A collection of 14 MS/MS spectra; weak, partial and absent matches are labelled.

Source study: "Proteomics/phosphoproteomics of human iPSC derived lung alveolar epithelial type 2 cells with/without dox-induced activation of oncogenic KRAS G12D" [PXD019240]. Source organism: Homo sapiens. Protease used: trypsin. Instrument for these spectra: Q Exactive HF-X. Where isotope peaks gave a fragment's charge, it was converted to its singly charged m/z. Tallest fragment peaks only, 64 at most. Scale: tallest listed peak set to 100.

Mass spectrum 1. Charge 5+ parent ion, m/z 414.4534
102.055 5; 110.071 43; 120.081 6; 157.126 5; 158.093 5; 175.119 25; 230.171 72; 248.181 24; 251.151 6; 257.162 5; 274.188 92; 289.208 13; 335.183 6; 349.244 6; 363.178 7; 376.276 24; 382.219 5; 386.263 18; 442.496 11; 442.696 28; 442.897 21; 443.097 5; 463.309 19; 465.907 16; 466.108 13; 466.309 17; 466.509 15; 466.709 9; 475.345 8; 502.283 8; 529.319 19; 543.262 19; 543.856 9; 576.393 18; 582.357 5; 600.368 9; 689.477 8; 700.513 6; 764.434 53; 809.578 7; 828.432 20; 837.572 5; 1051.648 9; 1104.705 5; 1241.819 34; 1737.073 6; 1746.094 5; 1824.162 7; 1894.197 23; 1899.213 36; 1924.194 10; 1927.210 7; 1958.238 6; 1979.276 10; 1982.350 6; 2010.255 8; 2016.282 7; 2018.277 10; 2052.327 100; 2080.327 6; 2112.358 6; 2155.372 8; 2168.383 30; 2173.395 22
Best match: [+229.1629]-EDSVK[+229.1629]PGAHLTVK[+229.1629] (probable)
Intensity explained: 19%
Ions assigned: immonium E = 102.055 | immonium H = 110.071 | whole tag = 230.171 | y1 = 376.276 | y2 = 475.345 | b3-H2O = 543.262 | y3 = 576.393 | y4 = 689.477 | y8 = 1051.648

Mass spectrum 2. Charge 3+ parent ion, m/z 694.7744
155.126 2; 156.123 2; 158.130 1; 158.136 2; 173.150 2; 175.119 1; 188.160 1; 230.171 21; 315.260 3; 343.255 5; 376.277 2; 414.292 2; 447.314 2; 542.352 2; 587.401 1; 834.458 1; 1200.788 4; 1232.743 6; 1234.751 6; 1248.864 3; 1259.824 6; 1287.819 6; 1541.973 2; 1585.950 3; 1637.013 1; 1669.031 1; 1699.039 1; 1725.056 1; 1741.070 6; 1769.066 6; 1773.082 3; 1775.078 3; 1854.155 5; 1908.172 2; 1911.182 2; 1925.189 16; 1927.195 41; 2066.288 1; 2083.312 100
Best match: [+229.1629]-LAQYESK[+229.1629]K[+229.1629]AK[+229.1629] (probable)
Intensity explained: 15%
Ions assigned: whole tag = 230.171 | a1 = 315.260 | b1 = 343.255 | y1 = 376.277 | b2 = 414.292 | y2 = 447.314 | b3 = 542.352 | b5 = 834.458 | y5 = 1248.864 | y8 = 1669.031

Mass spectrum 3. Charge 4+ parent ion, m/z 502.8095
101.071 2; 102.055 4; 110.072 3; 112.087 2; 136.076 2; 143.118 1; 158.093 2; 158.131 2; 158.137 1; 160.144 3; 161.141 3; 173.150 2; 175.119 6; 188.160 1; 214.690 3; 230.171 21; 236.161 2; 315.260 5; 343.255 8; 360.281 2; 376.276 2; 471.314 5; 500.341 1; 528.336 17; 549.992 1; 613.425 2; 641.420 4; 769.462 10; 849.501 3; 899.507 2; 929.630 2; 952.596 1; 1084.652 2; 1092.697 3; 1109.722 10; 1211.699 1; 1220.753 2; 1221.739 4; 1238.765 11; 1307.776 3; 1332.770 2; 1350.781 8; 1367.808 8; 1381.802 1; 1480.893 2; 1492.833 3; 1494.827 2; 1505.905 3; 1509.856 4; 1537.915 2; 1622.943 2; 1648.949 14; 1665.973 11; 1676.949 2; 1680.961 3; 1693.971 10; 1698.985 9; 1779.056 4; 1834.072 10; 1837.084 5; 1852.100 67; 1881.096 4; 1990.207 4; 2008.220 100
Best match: [+229.1629]-IQGIEEYK[+229.1629]K[+229.1629]GR (confident)
Intensity explained: 61%
Ions assigned: immonium Q = 101.071 | immonium E = 102.055 | immonium R-NH3 = 112.087 | immonium Y = 136.076 | y1-NH3 = 158.093 | y1 = 175.119 | whole tag = 230.171 | a1 = 315.260 | b1 = 343.255 | b2 = 471.314 | a3 = 500.341 | b3 = 528.336 | a4 = 613.425 | b4 = 641.420 | y9^2 = 769.462 | b6 = 899.507 | y4-NH3 = 929.630 | y5-NH3 = 1092.697 | y5 = 1109.722 | y6-H2O = 1220.753 | y6-NH3 = 1221.739 | y6 = 1238.765 | y7-NH3 = 1350.781 | y7 = 1367.808 | y8 = 1480.893 | y9 = 1537.915 | y10-NH3 = 1648.949 | y10 = 1665.973 | parent = 2008.220

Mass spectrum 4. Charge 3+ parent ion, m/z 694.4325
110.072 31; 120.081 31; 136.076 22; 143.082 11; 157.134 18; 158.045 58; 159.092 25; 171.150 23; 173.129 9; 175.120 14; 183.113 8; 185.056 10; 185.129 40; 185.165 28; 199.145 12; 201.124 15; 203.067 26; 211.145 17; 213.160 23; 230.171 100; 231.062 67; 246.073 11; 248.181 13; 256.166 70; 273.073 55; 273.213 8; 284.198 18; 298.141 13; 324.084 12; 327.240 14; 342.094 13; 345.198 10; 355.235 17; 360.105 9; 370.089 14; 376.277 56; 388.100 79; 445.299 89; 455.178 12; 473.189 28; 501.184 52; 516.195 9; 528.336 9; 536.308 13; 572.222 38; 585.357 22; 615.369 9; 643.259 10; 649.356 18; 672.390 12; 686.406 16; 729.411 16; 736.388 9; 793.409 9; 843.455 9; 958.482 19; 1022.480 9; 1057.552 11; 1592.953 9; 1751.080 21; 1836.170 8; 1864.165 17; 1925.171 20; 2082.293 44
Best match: [+229.1629]-DFIK[+229.1629]TTVK[+229.1629]ELIS (unlikely)
Ions assigned: immonium F = 120.081 | y2-H2O = 201.124 | whole tag = 230.171 | b1 = 345.198

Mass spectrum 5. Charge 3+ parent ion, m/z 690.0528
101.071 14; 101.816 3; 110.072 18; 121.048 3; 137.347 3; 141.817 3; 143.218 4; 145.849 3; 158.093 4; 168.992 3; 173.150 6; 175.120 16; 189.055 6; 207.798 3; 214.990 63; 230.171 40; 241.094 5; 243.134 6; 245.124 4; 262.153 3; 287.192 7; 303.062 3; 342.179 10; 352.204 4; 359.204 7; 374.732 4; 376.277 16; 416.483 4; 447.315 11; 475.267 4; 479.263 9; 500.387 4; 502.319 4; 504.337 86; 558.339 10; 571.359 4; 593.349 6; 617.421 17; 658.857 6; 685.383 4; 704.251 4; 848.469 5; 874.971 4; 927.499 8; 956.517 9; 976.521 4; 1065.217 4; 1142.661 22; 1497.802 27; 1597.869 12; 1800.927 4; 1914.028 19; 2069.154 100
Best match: [+229.1629]-GPAK[+229.1629]NSEPEEVIPSR (probable)
Intensity explained: 22%
Ions assigned: y1-NH3 = 158.093 | y1 = 175.120 | whole tag = 230.171 | y2-NH3 = 245.124 | y2 = 262.153 | b1 = 287.192 | y3-NH3 = 342.179 | y3 = 359.204 | y5 = 571.359 | b7 = 1142.661 | b10 = 1497.802

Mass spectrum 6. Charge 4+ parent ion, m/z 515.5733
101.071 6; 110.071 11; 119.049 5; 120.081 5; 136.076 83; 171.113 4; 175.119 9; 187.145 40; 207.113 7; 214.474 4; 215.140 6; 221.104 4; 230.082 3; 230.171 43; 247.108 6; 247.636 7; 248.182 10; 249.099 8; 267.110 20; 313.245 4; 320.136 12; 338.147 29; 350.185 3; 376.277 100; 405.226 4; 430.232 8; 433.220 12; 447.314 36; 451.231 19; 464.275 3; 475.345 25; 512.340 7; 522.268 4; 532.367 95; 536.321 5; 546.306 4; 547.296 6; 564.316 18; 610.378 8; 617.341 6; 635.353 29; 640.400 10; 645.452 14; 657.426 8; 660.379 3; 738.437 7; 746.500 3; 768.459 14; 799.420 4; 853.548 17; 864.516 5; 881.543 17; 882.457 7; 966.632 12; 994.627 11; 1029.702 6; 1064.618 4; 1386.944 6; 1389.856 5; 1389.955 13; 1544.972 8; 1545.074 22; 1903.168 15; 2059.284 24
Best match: unidentified

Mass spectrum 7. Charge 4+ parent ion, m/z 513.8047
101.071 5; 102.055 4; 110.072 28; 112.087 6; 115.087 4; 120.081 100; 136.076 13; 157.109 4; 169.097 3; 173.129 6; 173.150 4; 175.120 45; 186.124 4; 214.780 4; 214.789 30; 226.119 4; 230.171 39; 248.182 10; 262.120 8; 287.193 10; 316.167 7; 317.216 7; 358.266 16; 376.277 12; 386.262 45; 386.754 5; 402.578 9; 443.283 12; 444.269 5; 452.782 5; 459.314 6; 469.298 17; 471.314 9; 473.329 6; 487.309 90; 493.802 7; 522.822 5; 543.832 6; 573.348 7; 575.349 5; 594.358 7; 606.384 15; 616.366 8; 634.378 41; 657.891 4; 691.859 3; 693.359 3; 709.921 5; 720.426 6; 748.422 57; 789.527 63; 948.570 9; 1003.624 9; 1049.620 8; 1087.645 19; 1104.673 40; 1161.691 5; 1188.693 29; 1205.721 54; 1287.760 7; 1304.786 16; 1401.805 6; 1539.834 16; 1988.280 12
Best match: [+229.1629]-GVTFNVTTVDTK[+229.1629]RR (confident)
Intensity explained: 77%
Ions assigned: immonium R-NH3 = 112.087 | immonium F = 120.081 | y1-H2O = 157.109 | y1 = 175.120 | whole tag = 230.171 | internal-FN = 262.120 | b1 = 287.193 | a2 = 358.266 | b2 = 386.262 | y4-NH3^2 = 386.754 | y8^3 = 402.578 | y5-NH3^2 = 444.269 | y5^2 = 452.782 | a3 = 459.314 | b3-H2O = 469.298 | b3 = 487.309 | y6-NH3^2 = 493.802 | y7-H2O^2 = 543.832 | y8-H2O^2 = 594.358 | a4 = 606.384 | b4-H2O = 616.366 | b4 = 634.378 | y10^2 = 709.921 | a5 = 720.426 | b5 = 748.422 | y4 = 789.527 | y6 = 1003.624 | y7-NH3 = 1087.645 | y7 = 1104.673 | y8-NH3 = 1188.693 | y8 = 1205.721 | y9-NH3 = 1287.760 | y9 = 1304.786 | y10-NH3 = 1401.805

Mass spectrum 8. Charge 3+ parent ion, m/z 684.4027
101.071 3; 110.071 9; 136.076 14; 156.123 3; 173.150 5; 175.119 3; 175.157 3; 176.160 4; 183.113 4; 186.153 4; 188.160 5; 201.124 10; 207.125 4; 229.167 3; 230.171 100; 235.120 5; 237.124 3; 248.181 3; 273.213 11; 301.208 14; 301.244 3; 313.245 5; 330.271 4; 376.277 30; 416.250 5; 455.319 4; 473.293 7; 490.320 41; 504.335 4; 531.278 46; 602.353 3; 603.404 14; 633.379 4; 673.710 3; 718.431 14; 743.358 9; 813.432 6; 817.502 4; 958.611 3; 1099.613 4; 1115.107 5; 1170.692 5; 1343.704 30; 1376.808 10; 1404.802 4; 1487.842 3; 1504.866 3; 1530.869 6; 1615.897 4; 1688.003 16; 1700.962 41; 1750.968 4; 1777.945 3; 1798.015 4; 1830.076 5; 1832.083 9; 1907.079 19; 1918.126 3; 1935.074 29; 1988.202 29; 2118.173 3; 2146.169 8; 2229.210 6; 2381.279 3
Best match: [+229.1629]-APGFAQM[+15.9949]LK[+229.1629]EGAK[+229.1629] (probable)
Intensity explained: 25%
Ions assigned: immonium Q = 101.071 | whole tag = 230.171 | a1 = 273.213 | b1 = 301.208 | y1 = 376.277 | y3 = 504.335 | b4 = 602.353 | y4 = 633.379

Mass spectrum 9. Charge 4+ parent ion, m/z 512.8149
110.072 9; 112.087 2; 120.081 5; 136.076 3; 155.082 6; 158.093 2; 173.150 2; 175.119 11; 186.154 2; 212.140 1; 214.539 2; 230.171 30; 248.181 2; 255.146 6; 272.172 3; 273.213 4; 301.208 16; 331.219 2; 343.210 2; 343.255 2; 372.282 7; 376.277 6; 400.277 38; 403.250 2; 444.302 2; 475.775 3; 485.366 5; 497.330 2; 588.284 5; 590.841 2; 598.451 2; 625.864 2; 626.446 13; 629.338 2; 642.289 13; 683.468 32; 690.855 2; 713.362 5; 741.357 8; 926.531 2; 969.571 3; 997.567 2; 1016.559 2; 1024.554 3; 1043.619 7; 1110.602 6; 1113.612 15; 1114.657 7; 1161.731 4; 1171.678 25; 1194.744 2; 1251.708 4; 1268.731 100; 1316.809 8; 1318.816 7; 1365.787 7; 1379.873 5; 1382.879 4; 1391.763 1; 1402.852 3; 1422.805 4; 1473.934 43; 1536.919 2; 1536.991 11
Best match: [+229.1629]-AVLLGPPGAGK[+229.1629]GTQAPR (confident)
Intensity explained: 63%
Ions assigned: immonium R-NH3 = 112.087 | internal-GP = 155.082 | y1-NH3 = 158.093 | y1 = 175.119 | whole tag = 230.171 | y2-NH3 = 255.146 | y2 = 272.172 | a1 = 273.213 | b1 = 301.208 | y3 = 343.210 | a2 = 372.282 | b2 = 400.277 | a3 = 485.366 | a4 = 598.451 | y11-H2O^2 = 625.864 | b4 = 626.446 | y6 = 629.338 | b5 = 683.468 | y7-NH3 = 969.571 | y8 = 1043.619 | y9 = 1114.657 | y10 = 1171.678 | y11-NH3 = 1251.708 | y11 = 1268.731 | y12 = 1365.787 | y13 = 1422.805

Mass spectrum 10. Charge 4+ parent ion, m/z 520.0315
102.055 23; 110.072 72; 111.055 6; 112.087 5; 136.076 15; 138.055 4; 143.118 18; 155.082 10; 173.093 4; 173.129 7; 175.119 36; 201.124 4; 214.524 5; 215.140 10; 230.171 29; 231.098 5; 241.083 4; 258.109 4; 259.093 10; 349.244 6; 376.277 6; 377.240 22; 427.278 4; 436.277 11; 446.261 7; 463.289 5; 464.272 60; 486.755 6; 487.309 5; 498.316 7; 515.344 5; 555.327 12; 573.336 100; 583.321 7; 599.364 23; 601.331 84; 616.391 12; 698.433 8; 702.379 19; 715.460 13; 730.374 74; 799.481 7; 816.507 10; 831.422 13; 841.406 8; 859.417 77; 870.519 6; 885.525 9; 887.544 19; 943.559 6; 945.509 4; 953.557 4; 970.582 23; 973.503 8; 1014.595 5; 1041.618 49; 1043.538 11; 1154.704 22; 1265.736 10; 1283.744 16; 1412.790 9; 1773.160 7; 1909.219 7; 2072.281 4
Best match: [+229.1629]-FSHEEIAM[+15.9949]ATVTALRR (confident)
Intensity explained: 86%
Ions assigned: immonium E = 102.055 | immonium H = 110.072 | immonium R-NH3 = 112.087 | internal-AT-H2O = 155.082 | internal-AT = 173.093 | internal-TV-CO = 173.129 | y1 = 175.119 | internal-TV = 201.124 | whole tag = 230.171 | internal-EE-CO = 231.098 | internal-EE-H2O = 241.083 | internal-EE = 259.093 | a1 = 349.244 | b1 = 377.240 | y3-NH3 = 427.278 | a2 = 436.277 | b2-H2O = 446.261 | b2 = 464.272 | b6^2 = 486.755 | y4-NH3 = 498.316 | y4 = 515.344 | a3 = 573.336 | b3-H2O = 583.321 | y5-NH3 = 599.364 | b3 = 601.331 | y5 = 616.391 | y6-NH3 = 698.433 | a4 = 702.379 | y6 = 715.460 | b4 = 730.374 | y7-NH3 = 799.481 | y7 = 816.507 | a5 = 831.422 | b5-H2O = 841.406 | b5 = 859.417 | y8-NH3 = 870.519 | y8 = 887.544 | y9-CH4SO = 970.582 | y10-CH4SO = 1041.618 | b7 = 1043.538 | y11-CH4SO = 1154.704 | y12-CH4SO = 1283.744 | y13-CH4SO = 1412.790

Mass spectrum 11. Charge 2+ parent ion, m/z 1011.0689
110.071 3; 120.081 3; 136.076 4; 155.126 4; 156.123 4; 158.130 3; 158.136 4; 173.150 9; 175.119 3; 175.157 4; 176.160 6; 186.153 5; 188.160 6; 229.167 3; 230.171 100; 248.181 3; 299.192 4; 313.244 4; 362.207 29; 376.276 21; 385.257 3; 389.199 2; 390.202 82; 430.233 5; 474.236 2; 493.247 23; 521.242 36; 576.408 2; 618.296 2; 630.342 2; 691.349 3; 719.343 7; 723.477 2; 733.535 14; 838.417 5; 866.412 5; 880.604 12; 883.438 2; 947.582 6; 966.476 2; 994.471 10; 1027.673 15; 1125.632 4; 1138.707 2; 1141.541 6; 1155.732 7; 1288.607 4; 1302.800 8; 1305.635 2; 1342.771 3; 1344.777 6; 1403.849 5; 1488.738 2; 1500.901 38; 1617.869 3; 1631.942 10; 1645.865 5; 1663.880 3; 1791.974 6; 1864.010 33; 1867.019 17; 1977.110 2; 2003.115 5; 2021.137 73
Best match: [+229.1629]-C[+57.0215]MPTFQFFK[+229.1629]K[+229.1629] (confident)
Intensity explained: 75%
Ions assigned: immonium F = 120.081 | whole tag = 230.171 | a1 = 362.207 | y1 = 376.276 | b1 = 390.202 | internal-PTFQ = 474.236 | a2 = 493.247 | b2 = 521.242 | b3 = 618.296 | a4 = 691.349 | b4 = 719.343 | y2 = 733.535 | a5 = 838.417 | b5 = 866.412 | y3 = 880.604 | a6 = 966.476 | b6 = 994.471 | y4 = 1027.673 | y5-NH3 = 1138.707 | b7 = 1141.541 | y5 = 1155.732 | b8 = 1288.607 | y6 = 1302.800 | y7 = 1403.849 | y8 = 1500.901 | a9 = 1617.869 | y9 = 1631.942 | b9 = 1645.865 | parent = 2021.137

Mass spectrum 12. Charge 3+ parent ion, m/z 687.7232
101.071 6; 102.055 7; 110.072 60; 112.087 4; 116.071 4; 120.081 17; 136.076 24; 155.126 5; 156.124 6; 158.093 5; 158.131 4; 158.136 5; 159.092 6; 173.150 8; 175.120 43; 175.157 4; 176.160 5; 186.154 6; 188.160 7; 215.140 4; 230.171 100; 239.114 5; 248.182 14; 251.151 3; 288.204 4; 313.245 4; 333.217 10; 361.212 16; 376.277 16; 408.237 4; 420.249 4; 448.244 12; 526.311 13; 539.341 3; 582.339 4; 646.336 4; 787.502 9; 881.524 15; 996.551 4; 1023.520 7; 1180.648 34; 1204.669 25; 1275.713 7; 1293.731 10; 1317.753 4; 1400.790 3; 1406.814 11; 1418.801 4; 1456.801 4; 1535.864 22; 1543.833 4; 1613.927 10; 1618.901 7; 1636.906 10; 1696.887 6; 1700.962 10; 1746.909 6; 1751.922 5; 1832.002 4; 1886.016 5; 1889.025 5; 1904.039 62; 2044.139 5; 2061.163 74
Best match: [+229.1629]-MSPYK[+229.1629]DILETHLR (confident)
Intensity explained: 65%
Ions assigned: immonium E = 102.055 | immonium H = 110.072 | immonium R-NH3 = 112.087 | immonium Y = 136.076 | y1-NH3 = 158.093 | y1 = 175.120 | whole tag = 230.171 | internal-TH = 239.114 | internal-HL = 251.151 | y2 = 288.204 | a1 = 333.217 | b1 = 361.212 | y3-NH3 = 408.237 | a2 = 420.249 | b2 = 448.244 | y4 = 526.311 | y7 = 881.524 | y8 = 996.551 | b6 = 1180.648 | b7-H2O = 1275.713 | b7 = 1293.731 | b8 = 1406.814 | b9 = 1535.864 | y11 = 1613.927 | b10-H2O = 1618.901 | b10 = 1636.906 | y12 = 1700.962 | parent = 2061.163

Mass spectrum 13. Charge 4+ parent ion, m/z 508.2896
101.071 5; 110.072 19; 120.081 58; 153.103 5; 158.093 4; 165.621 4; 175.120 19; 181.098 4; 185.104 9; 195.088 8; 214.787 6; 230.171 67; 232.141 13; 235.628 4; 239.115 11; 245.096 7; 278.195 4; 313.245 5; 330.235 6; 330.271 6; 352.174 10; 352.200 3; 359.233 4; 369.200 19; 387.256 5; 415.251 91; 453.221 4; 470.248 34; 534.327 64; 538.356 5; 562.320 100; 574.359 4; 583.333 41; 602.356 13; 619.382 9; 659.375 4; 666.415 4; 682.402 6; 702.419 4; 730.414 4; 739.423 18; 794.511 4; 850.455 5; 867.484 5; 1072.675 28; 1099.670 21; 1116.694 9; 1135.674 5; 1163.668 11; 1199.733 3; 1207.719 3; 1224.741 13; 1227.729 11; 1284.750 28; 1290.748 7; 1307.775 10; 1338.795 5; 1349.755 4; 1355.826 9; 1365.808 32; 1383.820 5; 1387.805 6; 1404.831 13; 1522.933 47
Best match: [+229.1629]-QGFPM[+15.9949]K[+229.1629]QGVLTHGR (confident)
Intensity explained: 78%
Ions assigned: immonium Q = 101.071 | immonium H = 110.072 | immonium F = 120.081 | y1-NH3 = 158.093 | y1 = 175.120 | y3^2 = 185.104 | internal-HG = 195.088 | whole tag = 230.171 | y2 = 232.141 | y4^2 = 235.628 | internal-TH = 239.115 | internal-PM[+15.9949] = 245.096 | a1 = 330.235 | y3-NH3 = 352.174 | internal-LTH = 352.200 | y3 = 369.200 | a2 = 387.256 | b2 = 415.251 | y4-NH3 = 453.221 | y4 = 470.248 | a3 = 534.327 | b3 = 562.320 | y5 = 583.333 | internal-PM[+15.9949]K[+229.1629] = 602.356 | b4 = 659.375 | y6 = 682.402 | internal-PM[+15.9949]K[+229.1629]Q = 730.414 | y7 = 739.423 | y8-NH3 = 850.455 | y8 = 867.484 | b6-CH4SO = 1099.670 | a6 = 1135.674 | b6 = 1163.668 | y9-NH3 = 1207.719 | y9 = 1224.741 | b7-CH4SO = 1227.729 | b8-CH4SO = 1284.750 | y10-CH4SO = 1307.775 | b9-CH4SO = 1383.820 | y11-CH4SO = 1404.831

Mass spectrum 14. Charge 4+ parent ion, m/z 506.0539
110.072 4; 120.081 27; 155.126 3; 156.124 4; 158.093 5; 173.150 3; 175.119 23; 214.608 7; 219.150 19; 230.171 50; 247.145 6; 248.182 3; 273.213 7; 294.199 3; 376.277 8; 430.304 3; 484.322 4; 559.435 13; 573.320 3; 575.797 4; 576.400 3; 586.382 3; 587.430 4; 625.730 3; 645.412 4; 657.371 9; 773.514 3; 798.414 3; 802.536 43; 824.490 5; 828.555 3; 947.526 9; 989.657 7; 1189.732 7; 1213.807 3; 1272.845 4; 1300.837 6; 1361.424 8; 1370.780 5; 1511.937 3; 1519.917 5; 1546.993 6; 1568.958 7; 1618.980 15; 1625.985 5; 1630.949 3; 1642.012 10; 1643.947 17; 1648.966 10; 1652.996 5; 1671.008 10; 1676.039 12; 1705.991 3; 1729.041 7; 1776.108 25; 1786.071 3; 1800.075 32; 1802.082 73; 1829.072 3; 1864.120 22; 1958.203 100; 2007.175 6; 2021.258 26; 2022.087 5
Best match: [+229.1629]-K[+229.1629]M[+15.9949]WK[+229.1629]SPNGTIR (probable)
Intensity explained: 18%
Ions assigned: y1-NH3 = 158.093 | y1 = 175.119 | whole tag = 230.171 | a1 = 559.435 | b1 = 587.430 | y6 = 657.371 | b4-CH4SO = 1213.807 | b5-CH4SO = 1300.837 | y10-CH4SO = 1370.780 | b7-CH4SO = 1511.937 | b8-CH4SO = 1568.958 | b10-H2O = 1829.072